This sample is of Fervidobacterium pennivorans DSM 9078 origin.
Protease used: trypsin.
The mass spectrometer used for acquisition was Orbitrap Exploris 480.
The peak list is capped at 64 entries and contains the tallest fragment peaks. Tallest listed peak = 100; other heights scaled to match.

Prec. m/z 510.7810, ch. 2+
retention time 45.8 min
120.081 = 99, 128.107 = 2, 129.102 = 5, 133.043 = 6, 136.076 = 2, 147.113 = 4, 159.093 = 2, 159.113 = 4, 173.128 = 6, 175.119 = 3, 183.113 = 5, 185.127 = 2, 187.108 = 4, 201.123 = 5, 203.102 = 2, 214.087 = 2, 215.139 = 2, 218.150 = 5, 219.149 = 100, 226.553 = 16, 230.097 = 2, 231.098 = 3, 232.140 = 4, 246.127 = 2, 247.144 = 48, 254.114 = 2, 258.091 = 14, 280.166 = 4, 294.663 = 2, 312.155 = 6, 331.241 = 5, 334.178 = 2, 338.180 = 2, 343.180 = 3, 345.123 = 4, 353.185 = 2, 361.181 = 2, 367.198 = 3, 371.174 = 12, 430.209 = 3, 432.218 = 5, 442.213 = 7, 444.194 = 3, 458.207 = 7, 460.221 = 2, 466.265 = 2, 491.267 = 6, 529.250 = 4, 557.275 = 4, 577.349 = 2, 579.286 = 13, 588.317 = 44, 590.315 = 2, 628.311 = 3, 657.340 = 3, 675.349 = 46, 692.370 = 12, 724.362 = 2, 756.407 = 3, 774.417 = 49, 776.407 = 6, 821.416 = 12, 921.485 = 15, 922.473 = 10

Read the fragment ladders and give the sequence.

Neutral precursor mass: 1019.547 Da, from m/z 510.7810 at charge 2+.

y-ion ladder, read starting at the C-terminus, from H2O plus a proton (19.018):
y1 147.113: +128.095 = K
y2 218.150: +71.037 = A
y4 491.267: +273.117 = possibly C(+57.02) + L/I, or S + W (order not shown)
y5 588.317: +97.050 = P
y6 675.349: +87.032 = S
y7 774.417: +99.068 = V
y8 921.485: +147.068 = F
Remaining mass between the last y ion and MH+: 99.07 = V

Result: VFVSP[273.117]AK, incomplete where a mass is shown.

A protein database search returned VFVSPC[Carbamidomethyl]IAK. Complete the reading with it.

The gap of 273.117 is C[Carbamidomethyl]I, calculated 273.115.
Calculated mass 1019.547 Da; observed 1019.547 Da.

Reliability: near certain
Matched peaks: immonium F at 120.081; y1-H2O at 129.102; immonium C(cam) at 133.043; y1 at 147.113; internal VS-CO at 159.113; internal IA at 185.127; internal VS at 187.108; y2-NH3 at 201.123; y2 at 218.150; a2 at 219.149; internal PC[Carbamidomethyl]-CO at 230.097; b2 at 247.144; internal PC[Carbamidomethyl] at 258.091; y5²⁺ at 294.663; internal FVS at 334.178; y6²⁺ at 338.180; internal SPC[Carbamidomethyl] at 345.123; internal PC[Carbamidomethyl]I at 371.174; internal PC[Carbamidomethyl]IA at 442.213; internal VSPC[Carbamidomethyl] at 444.194; internal SPC[Carbamidomethyl]I at 458.207; y4 at 491.267; y5 at 588.317; y6-H2O at 657.340; y6 at 675.349; y7-H2O at 756.407; y7 at 774.417; y8 at 921.485
Probable second peptide in the scan: VTELFAEGR (2+), giving y1 at 175.119; y2 at 232.140; y3 at 361.181; y4 at 432.218; y5 at 579.286; b5 at 590.315; y6 at 692.370; y7 at 821.416